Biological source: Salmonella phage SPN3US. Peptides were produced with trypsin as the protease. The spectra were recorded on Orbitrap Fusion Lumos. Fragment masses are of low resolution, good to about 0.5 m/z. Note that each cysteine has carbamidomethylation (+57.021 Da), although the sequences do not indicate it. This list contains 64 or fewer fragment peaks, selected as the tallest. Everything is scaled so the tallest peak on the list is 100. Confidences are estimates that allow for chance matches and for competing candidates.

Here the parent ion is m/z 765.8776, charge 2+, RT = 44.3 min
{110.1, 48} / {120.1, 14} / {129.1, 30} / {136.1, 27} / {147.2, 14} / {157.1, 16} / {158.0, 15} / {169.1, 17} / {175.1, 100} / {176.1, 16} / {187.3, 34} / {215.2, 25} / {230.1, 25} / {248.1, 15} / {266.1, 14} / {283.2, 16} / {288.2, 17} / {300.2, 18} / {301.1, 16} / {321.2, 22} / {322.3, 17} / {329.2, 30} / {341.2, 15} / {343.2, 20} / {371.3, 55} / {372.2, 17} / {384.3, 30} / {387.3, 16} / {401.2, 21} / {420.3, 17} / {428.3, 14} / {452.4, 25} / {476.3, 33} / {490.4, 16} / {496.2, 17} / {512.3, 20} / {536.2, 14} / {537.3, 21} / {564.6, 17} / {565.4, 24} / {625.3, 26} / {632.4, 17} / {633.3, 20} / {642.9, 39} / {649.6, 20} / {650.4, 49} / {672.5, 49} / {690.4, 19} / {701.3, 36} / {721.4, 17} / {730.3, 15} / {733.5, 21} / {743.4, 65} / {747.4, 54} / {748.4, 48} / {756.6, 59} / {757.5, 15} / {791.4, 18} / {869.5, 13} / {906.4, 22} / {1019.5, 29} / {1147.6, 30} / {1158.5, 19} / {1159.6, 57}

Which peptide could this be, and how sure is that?
1) FVHQLDNNASVMR (confidence 99%)

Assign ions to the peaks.
175.1 = y1, 791.4 = y7, 906.4 = y8, 1019.5 = y9, 1147.6 = y10, 642.9 = y11²⁺, 384.3 = b3, 512.3 = b4, 625.3 = b5, 157.1 = y1-H2O, 288.2 = y2-H2O, 387.3 = y3-H2O or y7-H2O²⁺, 756.6 = precursor-H2O²⁺, 110.1 = Imm-H

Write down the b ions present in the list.
b3, b4 and b5.

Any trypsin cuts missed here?
None.

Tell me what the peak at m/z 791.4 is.
m/z 791.4 is assigned as y7, that is, the last 7 residues (NNASVMR), charge 1+.